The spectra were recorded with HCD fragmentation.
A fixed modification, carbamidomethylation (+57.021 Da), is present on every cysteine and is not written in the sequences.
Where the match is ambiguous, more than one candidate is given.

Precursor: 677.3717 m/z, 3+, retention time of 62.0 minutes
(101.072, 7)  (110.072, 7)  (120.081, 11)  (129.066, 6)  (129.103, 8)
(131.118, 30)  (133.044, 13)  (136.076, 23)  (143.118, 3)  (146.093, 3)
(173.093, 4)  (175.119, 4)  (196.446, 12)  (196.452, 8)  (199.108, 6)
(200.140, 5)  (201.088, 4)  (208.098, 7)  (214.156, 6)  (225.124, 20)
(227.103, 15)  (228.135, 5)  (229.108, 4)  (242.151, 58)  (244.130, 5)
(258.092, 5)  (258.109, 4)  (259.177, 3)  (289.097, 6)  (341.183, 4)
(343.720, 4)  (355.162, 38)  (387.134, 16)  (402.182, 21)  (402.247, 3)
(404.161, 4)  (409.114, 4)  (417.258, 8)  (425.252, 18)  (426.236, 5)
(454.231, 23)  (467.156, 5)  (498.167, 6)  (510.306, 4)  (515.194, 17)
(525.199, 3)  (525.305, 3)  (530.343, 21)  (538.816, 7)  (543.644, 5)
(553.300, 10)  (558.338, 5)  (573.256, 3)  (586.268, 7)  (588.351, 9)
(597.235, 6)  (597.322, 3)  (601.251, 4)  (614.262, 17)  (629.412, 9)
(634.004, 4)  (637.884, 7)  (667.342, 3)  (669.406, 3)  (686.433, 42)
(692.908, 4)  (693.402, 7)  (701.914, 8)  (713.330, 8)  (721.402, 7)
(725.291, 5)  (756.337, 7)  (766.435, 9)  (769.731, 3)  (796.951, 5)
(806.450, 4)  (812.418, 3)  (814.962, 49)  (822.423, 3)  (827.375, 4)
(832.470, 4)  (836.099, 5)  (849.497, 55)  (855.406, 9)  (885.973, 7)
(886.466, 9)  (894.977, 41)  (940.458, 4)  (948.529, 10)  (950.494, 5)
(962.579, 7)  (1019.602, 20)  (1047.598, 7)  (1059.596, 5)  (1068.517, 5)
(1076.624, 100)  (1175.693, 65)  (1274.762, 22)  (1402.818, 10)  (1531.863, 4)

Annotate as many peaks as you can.
* 101.072 = imm(Q)
* 129.103 = y1-H2O
* 133.044 = imm(C(cam))
* 136.076 = imm(Y)
* 199.108 = internal PE-CO
* 200.140 = internal QV-CO
* 214.156 = a2
* 225.124 = b2-NH3
* 227.103 = internal PE
* 228.135 = internal QV
* 242.151 = b2
* 258.092 = internal CP
* 258.109 = internal EQ
* 289.097 = internal QC
* 343.720 = y6^2
* 355.162 = internal PEQ
* 387.134 = internal CPE
* 402.182 = b3
* 417.258 = y3
* 425.252 = y7^2
* 454.231 = internal PEQV
* 510.306 = y9^2
* 515.194 = internal QCPE
* 530.343 = y4
* 538.816 = y10^2
* 543.644 = y15^3
* 553.300 = internal PEQVV
* 588.351 = y11^2
* 629.412 = y5
* 637.884 = y12^2
* 669.406 = y6-NH3
* 686.433 = y6
* 693.402 = y13-NH3^2
* 701.914 = y13^2
* 756.337 = b6
* 766.435 = y14^2
* 806.450 = y15-NH3^2
* 814.962 = y15^2
* 832.470 = y7-NH3
* 849.497 = y7
* 855.406 = b7
* 885.973 = y16-H2O^2
* 886.466 = y16-NH3^2
* 894.977 = y16^2
* 950.494 = y17-NH3^2
* 962.579 = y8
* 1019.602 = y9
* 1059.596 = y10-NH3
* 1068.517 = b10
* 1076.624 = y10
* 1175.693 = y11
* 1274.762 = y12
* 1402.818 = y13
* 1531.863 = y14

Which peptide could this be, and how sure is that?
IQCPEQVVGGIYGVLNRK [almost certain]